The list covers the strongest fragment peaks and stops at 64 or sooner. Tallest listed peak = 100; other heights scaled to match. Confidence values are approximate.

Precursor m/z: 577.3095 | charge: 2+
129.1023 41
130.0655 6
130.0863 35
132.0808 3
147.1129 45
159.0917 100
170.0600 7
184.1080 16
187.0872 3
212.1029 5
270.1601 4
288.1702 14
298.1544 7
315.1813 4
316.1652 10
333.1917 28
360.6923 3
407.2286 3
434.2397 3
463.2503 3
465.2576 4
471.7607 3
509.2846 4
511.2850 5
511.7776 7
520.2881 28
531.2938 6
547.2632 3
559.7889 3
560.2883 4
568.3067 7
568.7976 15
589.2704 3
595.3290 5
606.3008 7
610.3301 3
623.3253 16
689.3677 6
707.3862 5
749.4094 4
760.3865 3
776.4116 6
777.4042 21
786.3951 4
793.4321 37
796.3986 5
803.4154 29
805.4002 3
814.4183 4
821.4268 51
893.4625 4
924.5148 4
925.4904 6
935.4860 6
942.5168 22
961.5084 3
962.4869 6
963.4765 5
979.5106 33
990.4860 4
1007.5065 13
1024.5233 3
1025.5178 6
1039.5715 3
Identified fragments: 147.1129 y1+ +K | 333.1917 y2+ +W | 434.2397 y3+ +T | 531.2938 y4+ +P | 689.3677 y6+ +AS | 942.5168 y8+ +PR | 471.7607 y8++ | 1039.5715 y9+ +P | 520.2881 y9++ | 212.1029 b2+ +NP | 465.2576 b4+ +PR | 623.3253 b6+ +AS | 360.6923 b7++ +P | 821.4268 b8+ +T | 1007.5065 b9+ +W | 129.1023 y1-H2O+ | 130.0863 y1-NH3+ | 315.1813 y2-H2O+ | 316.1652 y2-NH3+ | 925.4904 y8-NH3+ | 463.2503 y8-NH3++ | 511.2850 y9-H2O++ | 511.7776 y9-NH3++ | 606.3008 b6-NH3+ | 803.4154 b8-H2O+ | 990.4860 b9-NH3+ | 184.1080 a2+ | 595.3290 a6+ | 793.4321 a8+ | 979.5106 a9+ | 568.3067 precursor-H2O++ | 568.7976 precursor-NH3++ | 509.2846 internal PPRAS | 610.3301 internal PRASPT | 159.0917 imm W
Possible sequences:
* NPPRASPTWK 99%
Molecular formula: C52H80N16O14
Calculated monoisotopic mass: 1152.6040 Da
Precursor error: +0.4 ppm
Cleavages seen: 7 of 9
Order not shown by the fragments: P3-R4, A5-S6

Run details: Sample conditions: run type: standard. Fragmentation technique: HCD. These are synthetic peptides, not a digest.